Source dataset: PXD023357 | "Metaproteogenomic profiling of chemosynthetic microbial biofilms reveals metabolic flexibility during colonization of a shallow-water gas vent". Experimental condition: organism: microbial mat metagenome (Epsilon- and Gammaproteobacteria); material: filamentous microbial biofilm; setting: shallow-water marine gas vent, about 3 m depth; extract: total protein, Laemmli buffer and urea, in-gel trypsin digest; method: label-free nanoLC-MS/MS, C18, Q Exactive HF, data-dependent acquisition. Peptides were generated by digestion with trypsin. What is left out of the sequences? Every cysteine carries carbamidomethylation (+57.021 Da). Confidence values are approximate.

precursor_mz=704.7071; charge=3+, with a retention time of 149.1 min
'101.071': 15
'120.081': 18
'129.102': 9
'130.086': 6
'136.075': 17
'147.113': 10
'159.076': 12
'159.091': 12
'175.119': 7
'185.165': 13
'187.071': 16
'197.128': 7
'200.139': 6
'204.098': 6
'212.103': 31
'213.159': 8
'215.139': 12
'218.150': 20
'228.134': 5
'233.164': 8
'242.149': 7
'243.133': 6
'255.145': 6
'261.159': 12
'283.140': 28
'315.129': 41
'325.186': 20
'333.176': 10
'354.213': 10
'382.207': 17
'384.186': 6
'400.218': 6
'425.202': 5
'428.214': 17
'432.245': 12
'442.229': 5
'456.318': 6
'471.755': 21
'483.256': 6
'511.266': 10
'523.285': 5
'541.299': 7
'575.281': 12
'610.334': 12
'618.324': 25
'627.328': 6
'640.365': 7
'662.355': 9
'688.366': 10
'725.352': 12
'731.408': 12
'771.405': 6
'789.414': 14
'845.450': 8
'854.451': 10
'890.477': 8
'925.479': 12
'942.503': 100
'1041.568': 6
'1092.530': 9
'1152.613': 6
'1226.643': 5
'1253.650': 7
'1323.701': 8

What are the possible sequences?
DAQIFLTPGGAVPNIWVDAK (0.99)

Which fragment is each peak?
101.071 (immonium Q) | 120.081 (immonium F) | 129.102 (y1-H2O) | 130.086 (y1-NH3) | 147.113 (y1) | 159.076 (a2) | 159.091 (immonium W) | 187.071 (b2) | 197.128 (VP internal) | 200.139 (y2-H2O) | 212.103 (PN internal) | 215.139 (LT internal) | 218.150 (y2) | 228.134 (NI internal) | 233.164 (IF-CO internal) | 242.149 (QI internal) | 261.159 (IF internal) | 283.140 (PGGA internal) | 315.129 (b3) | 325.186 (PNI internal) | 333.176 (y3) | 382.207 (AVPN internal) | 400.218 (a4) | 428.214 (b4) | 432.245 (y4) | 471.755 (y8²⁺) | 511.266 (PNIW internal) | 575.281 (b5) | 610.334 (PNIWV internal) | 618.324 (y5) | 662.355 (y13²⁺) | 688.366 (b6) | 731.408 (y6) | 771.405 (b7-H2O) | 789.414 (b7) | 845.450 (y7) | 925.479 (b9-H2O) | 942.503 (y8) | 1041.568 (y9) | 1152.613 (b12-H2O) | 1226.643 (y12) | 1323.701 (y13)

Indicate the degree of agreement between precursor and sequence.
m/z (calc) = 704.7090; error = -2.7 ppm.

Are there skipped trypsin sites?
No missed sites.

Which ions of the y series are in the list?
y1, y2, y3, y4, y5, y6, y7, y8, y9, y12 and y13.